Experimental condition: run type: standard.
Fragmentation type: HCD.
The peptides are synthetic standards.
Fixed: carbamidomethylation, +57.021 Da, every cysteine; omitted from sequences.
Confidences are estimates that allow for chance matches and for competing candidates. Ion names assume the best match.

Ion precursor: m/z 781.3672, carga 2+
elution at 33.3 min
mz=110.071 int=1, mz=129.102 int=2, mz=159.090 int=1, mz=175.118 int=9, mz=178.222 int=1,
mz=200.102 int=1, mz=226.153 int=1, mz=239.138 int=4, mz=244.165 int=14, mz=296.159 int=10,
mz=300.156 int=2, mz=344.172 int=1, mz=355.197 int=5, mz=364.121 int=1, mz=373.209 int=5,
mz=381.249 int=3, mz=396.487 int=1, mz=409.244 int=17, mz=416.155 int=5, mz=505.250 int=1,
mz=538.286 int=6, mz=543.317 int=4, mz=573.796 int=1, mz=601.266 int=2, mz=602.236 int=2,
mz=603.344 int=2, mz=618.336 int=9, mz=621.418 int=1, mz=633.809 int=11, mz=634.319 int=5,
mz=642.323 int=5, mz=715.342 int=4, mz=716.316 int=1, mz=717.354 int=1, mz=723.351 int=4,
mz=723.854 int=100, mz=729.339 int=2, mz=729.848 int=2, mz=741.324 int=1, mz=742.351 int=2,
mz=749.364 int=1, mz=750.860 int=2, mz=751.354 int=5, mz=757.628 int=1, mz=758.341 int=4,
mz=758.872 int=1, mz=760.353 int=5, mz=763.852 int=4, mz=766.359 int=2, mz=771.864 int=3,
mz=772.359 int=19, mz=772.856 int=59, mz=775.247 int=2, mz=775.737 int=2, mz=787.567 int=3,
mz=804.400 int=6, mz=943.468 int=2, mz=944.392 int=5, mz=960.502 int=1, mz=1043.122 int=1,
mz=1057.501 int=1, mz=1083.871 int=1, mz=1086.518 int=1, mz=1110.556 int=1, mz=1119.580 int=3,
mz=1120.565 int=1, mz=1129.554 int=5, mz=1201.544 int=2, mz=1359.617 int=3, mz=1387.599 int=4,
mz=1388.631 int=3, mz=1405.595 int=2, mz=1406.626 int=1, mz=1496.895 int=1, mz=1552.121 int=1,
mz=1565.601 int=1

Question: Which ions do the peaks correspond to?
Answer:
723.854 y11²⁺
772.856 p-NH3²⁺
772.359 p-H2O²⁺
633.809 y10-NH3²⁺
175.118 y1
618.336 y5
804.400 y7
1129.554 y9-NH3
416.155 b3
944.392 b7
642.323 y10²⁺
758.341 b5
1387.599 b11
715.342 y11-NH3²⁺
1359.617 a11
1201.544 b10
300.156 GEL internal
602.236 b4
601.266 b10²⁺
943.468 y8-NH3
573.796 y9²⁺
505.250 y4
741.324 b5-NH3
960.502 y8
159.090 imm W
110.071 imm H
1057.501 b8
344.172 y2-NH3

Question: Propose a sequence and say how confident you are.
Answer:
1. DYHWRGELGSWR	0.99